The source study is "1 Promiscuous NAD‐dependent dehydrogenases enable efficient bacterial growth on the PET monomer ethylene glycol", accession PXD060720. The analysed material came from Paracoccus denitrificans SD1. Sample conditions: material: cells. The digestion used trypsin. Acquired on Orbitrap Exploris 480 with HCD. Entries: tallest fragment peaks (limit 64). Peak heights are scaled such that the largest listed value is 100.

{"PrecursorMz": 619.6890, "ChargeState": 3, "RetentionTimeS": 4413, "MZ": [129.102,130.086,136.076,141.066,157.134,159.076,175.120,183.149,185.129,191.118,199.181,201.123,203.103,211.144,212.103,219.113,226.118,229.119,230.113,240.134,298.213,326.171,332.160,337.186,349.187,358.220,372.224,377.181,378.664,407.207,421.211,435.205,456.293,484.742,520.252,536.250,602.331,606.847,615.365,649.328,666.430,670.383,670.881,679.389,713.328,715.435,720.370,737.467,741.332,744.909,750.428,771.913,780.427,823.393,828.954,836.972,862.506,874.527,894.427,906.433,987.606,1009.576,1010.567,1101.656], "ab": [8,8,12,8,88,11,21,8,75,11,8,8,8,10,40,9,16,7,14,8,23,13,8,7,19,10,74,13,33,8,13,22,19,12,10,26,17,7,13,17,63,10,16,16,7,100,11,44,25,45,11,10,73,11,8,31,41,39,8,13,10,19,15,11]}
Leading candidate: ALLAMQQNLHAPLPIAR [very strong]
Precursor mass error: -0.2 ppm
Taxon: Paracoccus denitrificans
Precursor neutral mass: 1856.045 Da
Interpreted peaks: 157.13 is a2; 185.13 is b2; 780.43 is y14++; 666.43 is y6; 744.91 is y13++; 737.47 is y7; 874.53 is y8; 836.97 is y15++; 298.21 is b3; 175.12 is y1; 456.29 is y4; 679.39 is y12++; 670.88 is y12-NH3++; 615.37 is y11++; 1101.66 is y10; 987.61 is y9; 771.91 is y14-NH3++; 211.14 is int(PL); 183.15 is int(PL-CO); 606.85 is y11-NH3++